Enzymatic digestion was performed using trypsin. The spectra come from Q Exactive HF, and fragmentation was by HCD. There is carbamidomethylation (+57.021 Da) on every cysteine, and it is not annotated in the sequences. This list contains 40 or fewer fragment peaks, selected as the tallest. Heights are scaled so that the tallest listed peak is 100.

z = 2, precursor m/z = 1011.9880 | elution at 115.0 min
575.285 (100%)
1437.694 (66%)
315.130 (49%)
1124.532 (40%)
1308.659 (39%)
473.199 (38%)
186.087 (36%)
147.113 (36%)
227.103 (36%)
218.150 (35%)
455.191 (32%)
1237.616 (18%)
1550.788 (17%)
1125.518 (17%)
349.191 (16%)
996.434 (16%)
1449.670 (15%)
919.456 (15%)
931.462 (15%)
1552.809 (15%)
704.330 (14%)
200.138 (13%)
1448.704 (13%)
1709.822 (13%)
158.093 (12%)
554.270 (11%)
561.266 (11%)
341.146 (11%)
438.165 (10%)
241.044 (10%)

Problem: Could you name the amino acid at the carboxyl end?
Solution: Lysine, written K.

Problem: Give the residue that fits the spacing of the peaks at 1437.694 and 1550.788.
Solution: Between the peaks lies a gap of 113.094, matching leucine or isoleucine (L/I), for which the residue mass is 113.084.

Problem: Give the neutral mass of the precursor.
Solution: 2021.961 Da, calculated as (m/z − 1.00728) × 2.

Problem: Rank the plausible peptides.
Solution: NAESAIEALKEYEPEMAK - very high

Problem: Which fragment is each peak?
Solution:
ion	m/z
y5	575.285
y12	1437.694
b3	315.130
y9	1124.532
y11	1308.659
b5	473.199
b2	186.087
y1	147.113
int(EP)	227.103
y2	218.150
b5-H2O	455.191
y10	1237.616
y13	1550.788
y3	349.191
y8	996.434
y16++	919.456
y6	704.330
y2-H2O	200.138
b13	1448.704
a2	158.093